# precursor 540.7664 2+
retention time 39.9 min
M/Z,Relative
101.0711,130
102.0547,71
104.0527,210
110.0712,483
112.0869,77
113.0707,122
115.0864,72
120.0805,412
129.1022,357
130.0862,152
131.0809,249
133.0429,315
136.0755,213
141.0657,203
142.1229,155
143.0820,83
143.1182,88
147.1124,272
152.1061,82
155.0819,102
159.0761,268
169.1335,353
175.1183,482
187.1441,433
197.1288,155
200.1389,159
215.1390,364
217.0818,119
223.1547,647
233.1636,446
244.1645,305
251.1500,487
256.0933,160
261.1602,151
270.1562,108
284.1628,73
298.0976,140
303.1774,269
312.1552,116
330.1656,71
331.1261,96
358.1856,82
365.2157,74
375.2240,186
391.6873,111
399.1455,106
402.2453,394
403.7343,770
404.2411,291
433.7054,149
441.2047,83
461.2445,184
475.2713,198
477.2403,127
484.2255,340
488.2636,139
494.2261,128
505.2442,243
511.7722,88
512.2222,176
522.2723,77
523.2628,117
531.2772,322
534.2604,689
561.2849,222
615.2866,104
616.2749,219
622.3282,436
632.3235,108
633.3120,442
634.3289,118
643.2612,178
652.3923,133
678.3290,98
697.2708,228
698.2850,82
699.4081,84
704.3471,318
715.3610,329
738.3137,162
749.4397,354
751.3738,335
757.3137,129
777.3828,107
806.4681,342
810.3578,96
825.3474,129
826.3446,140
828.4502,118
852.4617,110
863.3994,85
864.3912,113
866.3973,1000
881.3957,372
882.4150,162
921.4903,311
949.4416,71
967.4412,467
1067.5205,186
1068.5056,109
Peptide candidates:
1) LTDEFGRDK	99%
Modifications: none
Calculated monoisotopic mass: 1079.5247 Da
Intensity explained: 24%
Bonds covered: 5 of 8
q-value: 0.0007
Measured neutral mass: 1079.518 Da
Residues the ladder does not order: F5-D8
Ions assigned:
147.1124  y1
622.3282  y5
751.3738  y6
866.3973  y7
433.7054  y7^2
967.4412  y8
484.2255  y8^2
215.1390  b2
330.1656  b3
129.1022  y1-H2O
130.0862  y1-NH3
949.4416  y8-H2O
197.1288  b2-H2O
312.1552  b3-H2O
187.1441  a2
102.0547  E immonium
112.0869  R-NH3 immonium
120.0805  F immonium
Further peaks fit a co-eluting peptide: GTDGPLHVQR [z=2] - b2 159.0761, y1 175.1183, y2 303.1774, b4 331.1261, y3 402.2453, y5 652.3923, y6 749.4397, b8 777.3828, y8 921.4903

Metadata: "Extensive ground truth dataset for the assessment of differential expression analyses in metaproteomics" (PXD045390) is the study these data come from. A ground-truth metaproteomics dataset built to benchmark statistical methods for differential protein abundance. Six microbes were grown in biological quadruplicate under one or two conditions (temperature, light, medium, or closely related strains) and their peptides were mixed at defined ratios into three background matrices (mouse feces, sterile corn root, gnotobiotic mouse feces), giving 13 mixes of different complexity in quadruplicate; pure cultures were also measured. The digestion used trypsin. Tandem mass spectra were obtained on Orbitrap Exploris 480 by means of HCD fragmentation.